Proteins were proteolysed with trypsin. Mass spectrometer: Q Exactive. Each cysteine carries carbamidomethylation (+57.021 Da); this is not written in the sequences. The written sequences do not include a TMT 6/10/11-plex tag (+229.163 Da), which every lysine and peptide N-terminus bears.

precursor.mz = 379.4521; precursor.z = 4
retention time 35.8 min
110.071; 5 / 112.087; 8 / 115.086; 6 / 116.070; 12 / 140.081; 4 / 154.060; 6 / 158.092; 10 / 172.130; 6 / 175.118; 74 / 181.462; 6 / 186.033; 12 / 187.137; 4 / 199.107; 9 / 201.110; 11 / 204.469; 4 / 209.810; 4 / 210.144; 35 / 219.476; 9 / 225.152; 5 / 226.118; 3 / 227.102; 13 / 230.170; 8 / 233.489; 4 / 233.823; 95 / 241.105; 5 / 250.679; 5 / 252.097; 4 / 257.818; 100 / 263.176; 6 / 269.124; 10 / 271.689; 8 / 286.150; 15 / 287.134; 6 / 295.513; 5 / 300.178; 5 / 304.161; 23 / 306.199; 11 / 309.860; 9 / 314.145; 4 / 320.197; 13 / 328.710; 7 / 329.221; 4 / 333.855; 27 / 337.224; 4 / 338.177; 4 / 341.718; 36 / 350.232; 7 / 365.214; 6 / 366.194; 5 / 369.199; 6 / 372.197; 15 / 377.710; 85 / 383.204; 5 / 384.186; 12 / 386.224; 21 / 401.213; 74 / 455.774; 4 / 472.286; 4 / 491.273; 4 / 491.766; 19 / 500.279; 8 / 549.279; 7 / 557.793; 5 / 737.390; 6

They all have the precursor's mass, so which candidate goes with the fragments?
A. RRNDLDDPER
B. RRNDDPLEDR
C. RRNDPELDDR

The answer is A.

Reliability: 0.99
Marked peaks: 112.087 (imm. R-17), 158.092 (y1-17), 175.118 (y1), 181.462 (b2^3), 199.107 (int. PE-28), 201.110 (y3^2), 219.476 (b3^3), 227.102 (int. PE), 230.170 (intact tag), 257.818 (b4^3), 263.176 (b2-17^2), 271.689 (b2^2), 286.150 (y2-18), 287.134 (y2-17), 295.513 (b5^3), 304.161 (y2), 320.197 (b3-17^2), 328.710 (b3^2), 333.855 (b6^3), 372.197 (b7^3), 377.710 (b4-17^2), 383.204 (y3-18), 384.186 (y3-17), 386.224 (b4^2), 401.213 (y3), 491.273 (b6-18^2), 491.766 (b6-17^2), 500.279 (b6^2), 549.279 (b7-17^2), 557.793 (b7^2)